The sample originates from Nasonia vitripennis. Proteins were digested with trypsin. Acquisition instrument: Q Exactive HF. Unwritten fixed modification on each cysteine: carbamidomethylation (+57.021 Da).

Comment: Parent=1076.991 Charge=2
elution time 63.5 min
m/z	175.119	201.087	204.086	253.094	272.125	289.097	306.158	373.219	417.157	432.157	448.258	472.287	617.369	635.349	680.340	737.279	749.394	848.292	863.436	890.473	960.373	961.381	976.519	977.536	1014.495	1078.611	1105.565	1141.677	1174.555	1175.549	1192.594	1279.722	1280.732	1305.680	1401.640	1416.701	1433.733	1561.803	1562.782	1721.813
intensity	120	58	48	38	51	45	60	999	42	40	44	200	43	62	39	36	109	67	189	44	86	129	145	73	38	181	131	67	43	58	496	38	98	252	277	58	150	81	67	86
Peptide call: AEACCQQLSELNNYVPTR
Match probability: 99%
Modifications: only the fixed ones; Calculated mass: 2151.9677 Da; Share of listed intensity explained: 72%; Bonds covered: 15 of 17; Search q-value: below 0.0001; Protein: E1 ubiquitin-activating enzyme (A0A7M7T829); Organism: Nasonia vitripennis; Precursor neutral mass: 2151.967 Da; Residues whose order the peaks leave open: A1-E2, P16-T17
Interpreted peaks: y3 (373.219) | y10 (1192.594) | y11 (1305.680) | y4 (472.287) | y7 (863.436) | y12 (1433.733) | y8 (976.519) | y9 (1105.565) | b8 (961.381) | y1 (175.119) | y6 (749.394) | y14 (1721.813) | y13 (1561.803) | b7 (848.292) | y5 (635.349) | y12-NH3 (1416.701) | b2 (201.087) | b3 (272.125) | int. CQ (289.097) | int. CQQ (417.157) | b4 (432.157)